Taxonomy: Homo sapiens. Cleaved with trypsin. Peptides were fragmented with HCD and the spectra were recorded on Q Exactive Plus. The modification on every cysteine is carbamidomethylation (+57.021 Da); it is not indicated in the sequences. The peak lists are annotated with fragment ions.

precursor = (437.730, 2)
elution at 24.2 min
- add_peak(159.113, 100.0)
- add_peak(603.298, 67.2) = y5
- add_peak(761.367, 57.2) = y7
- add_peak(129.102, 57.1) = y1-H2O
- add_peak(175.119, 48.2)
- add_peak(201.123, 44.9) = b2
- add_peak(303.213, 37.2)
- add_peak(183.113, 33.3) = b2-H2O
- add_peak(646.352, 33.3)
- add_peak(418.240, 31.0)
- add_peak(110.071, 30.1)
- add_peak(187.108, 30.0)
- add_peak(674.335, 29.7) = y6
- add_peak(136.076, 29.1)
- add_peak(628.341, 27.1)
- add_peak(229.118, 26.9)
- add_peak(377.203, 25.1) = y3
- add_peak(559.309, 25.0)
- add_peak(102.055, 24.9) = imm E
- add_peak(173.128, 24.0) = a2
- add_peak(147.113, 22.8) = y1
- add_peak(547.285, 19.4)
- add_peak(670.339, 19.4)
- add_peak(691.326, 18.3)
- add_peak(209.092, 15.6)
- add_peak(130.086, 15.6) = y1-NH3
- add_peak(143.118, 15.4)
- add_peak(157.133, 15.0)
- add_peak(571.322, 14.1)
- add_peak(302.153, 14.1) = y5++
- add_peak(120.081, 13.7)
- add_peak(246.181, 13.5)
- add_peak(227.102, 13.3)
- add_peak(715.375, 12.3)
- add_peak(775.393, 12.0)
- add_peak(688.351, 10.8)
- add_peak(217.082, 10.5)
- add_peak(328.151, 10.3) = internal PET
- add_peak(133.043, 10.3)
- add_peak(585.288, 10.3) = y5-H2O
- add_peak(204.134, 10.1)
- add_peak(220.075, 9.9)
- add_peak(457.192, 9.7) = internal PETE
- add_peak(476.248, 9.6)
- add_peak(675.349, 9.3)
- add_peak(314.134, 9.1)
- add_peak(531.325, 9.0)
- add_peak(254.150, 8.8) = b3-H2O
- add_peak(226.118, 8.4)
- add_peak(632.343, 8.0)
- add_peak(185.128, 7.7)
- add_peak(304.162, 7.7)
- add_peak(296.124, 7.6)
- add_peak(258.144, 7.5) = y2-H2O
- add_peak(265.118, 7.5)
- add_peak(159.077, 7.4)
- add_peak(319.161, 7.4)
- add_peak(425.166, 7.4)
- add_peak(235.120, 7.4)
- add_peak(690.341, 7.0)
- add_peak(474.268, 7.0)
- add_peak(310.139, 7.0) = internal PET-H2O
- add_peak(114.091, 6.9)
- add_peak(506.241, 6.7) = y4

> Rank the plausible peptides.
ISAPETEK, very high
Likely co-fragmented peptide: VEVAATER/2 at m/z 437.73, with 175.119 is y1 | 229.118 is b2 | 304.162 is y2 | 476.248 is y4 | 547.285 is y5 | 646.352 is y6 | 775.393 is y7